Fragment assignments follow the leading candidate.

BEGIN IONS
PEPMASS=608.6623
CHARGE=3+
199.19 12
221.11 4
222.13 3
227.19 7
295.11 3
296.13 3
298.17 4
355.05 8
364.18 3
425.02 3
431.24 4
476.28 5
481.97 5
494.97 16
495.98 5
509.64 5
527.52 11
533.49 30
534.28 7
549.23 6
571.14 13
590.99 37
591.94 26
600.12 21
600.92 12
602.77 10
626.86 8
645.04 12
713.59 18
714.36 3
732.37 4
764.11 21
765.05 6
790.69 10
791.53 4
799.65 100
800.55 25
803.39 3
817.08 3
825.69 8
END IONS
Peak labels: 199.19 [a2], 227.19 [b2], 298.17 [b3], 431.24 [y3], 533.49 [y13+++], 571.14 [y14+++], 602.77 [precursor-H2O+++], 645.04 [y10++], 713.59 [y11++], 764.11 [y12++], 790.69 [y13-H2O++], 799.65 [y13++], 825.69 [b14++]
Putative peptide: LIATHTNLERDEQKR, 90%
Molecular formula: C76H130N26O26
Precursor error: +0.1 ppm
Share of listed intensity explained: 51%
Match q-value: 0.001
Protein match: Transcription regulatory protein SNF2 (SNF2, P22082)
Position in protein: 633-647
Taxon: Saccharomyces cerevisiae
Measured neutral mass: 1822.965 Da

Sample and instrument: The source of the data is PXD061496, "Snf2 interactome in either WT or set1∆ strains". Biological source: Saccharomyces cerevisiae. Experimental condition: material: Snf2-GFP affinity purification; extract: GFP nanobody pull-down, in-gel trypsin digest. Cleavage enzyme: trypsin. For these measurements the instrument was Orbitrap Fusion. MS2 resolution: low (0.5 m/z tolerance).